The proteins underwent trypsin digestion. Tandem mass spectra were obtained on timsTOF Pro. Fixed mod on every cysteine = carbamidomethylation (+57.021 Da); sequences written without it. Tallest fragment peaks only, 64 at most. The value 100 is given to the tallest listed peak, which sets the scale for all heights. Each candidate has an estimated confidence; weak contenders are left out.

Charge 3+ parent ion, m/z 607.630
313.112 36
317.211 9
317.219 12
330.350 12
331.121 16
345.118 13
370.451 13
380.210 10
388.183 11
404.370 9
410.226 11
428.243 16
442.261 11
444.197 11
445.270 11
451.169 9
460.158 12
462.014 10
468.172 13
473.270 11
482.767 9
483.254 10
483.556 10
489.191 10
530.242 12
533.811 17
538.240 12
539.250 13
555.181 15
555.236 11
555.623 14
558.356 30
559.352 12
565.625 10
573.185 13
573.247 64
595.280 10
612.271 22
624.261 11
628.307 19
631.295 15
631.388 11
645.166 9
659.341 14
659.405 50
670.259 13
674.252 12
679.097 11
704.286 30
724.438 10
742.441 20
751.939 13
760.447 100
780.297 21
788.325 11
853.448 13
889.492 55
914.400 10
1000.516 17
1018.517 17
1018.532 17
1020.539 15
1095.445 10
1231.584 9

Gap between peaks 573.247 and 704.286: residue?
Gap: 131.039 | Match: methionine (M) | Residue mass: 131.040

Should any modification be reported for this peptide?
None to report.

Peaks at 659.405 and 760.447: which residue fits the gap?
The peaks are 101.042 apart, matching threonine (T) with residue mass 101.048.

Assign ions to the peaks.
317.219 = y3 | 445.270 = y4 | 558.356 = y5 | 659.405 = y6 | 760.447 = y7 | 889.492 = y8 | 1018.532 = y9 | 331.121 = b3 | 444.197 = b4 | 573.247 = b5 | 704.286 = b6 | 428.243 = y4-NH3 | 742.441 = y7-H2O | 1000.516 = y9-H2O | 313.112 = b3-H2O | 555.236 = b5-H2O

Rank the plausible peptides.
* NDTLEMVEETTLQGLK, 99%

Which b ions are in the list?
b3, b4, b5 and b6.

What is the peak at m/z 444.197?
What appears at m/z 444.197 is b4, namely the first 4 residues (NDTL), charge 1+.

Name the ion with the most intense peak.
The peak at m/z 760.447 belongs to y7, i.e. the last 7 residues (TTLQGLK), charge 1+.